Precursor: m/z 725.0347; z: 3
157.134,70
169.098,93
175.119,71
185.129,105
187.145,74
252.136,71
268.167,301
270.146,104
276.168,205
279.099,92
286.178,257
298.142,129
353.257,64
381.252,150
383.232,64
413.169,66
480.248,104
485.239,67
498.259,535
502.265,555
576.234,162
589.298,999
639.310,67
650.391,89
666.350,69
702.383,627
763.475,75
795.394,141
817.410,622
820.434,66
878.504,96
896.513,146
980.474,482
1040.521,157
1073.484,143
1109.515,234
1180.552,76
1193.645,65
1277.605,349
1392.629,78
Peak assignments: 175.119 y1 +R | 276.168 y2 +T | 502.265 y4 +PE | 589.298 y5 +S | 702.383 y6 +I | 817.410 y7 +D | 980.474 y8 +Y | 1109.515 y9 +E | 1180.552 y10 +A | 1277.605 y11 +P | 639.310 y11++ | 1392.629 y12 +D | 185.129 b2 +LA | 286.178 b3 +T | 896.513 b9 | 1193.645 b12 +PAE | 485.239 y4-NH3 | 268.167 b3-H2O | 381.252 b4-H2O | 650.391 b7-H2O | 763.475 b8-H2O | 878.504 b9-H2O | 157.134 a2 | 169.098 int(PA) | 252.136 int(PAT-H2O) | 270.146 int(PAT) | 279.099 int(YD) | 298.142 int(PAE) | 383.232 int(ATLP) | 413.169 int(DPAE) | 498.259 int(PATLD) | 576.234 int(PAEYD)
Proposed sequence: LATLPATLDPAEYDISPETR (0.90)
Modifications: none | Precursor error: -5.9 ppm | Share of listed intensity explained: 90% | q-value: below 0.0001 | Species: Sus scrofa | Neutral mass: 2172.082 Da

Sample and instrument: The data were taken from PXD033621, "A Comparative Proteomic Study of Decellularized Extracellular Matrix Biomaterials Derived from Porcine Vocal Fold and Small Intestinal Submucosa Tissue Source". Biological source: Sus scrofa. Sample details: material: vocal fold; treatment: decellularized. Protease: trypsin. Spectra from Orbitrap Fusion.